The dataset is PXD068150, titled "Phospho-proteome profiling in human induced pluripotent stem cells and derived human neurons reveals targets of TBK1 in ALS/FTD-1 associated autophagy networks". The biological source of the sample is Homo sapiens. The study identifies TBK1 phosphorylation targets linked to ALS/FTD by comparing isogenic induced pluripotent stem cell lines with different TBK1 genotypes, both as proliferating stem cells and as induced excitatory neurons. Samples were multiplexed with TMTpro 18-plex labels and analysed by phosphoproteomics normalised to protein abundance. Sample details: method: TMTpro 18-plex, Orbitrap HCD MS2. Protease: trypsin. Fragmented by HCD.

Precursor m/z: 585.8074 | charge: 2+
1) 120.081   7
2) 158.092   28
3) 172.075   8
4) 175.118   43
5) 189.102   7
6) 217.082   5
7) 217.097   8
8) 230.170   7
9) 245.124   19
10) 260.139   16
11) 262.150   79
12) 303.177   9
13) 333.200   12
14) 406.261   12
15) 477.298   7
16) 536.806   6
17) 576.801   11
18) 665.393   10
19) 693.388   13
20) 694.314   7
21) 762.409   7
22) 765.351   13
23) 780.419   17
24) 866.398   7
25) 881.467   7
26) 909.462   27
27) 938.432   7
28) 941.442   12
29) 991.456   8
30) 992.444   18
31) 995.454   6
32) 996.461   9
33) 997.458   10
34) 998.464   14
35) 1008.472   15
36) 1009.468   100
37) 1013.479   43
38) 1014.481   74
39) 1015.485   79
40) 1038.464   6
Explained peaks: 120.081 = imm(F) | 158.092 = y1-17 | 175.118 = y1 | 245.124 = y2-17 | 262.150 = y2 | 406.261 = b1 | 477.298 = b2 | 576.801 = prec-18^2+ | 665.393 = a4 | 693.388 = b4 | 694.314 = y6 | 762.409 = b5-18 | 765.351 = y7 | 780.419 = b5 | 881.467 = a6 | 909.462 = b6
Possible peptides: {"[+304.2071]-TAS[-18.0106]FSESR": "50%", "[+304.2071]-TASFS[-18.0106]ESR": "35%"}
Positional isomers that this scan does not fully resolve.
Source protein: ATP-citrate synthase (ACLY, P53396)
Position in protein: 453-460
Taxon: Homo sapiens
Neutral mass: 1169.600 Da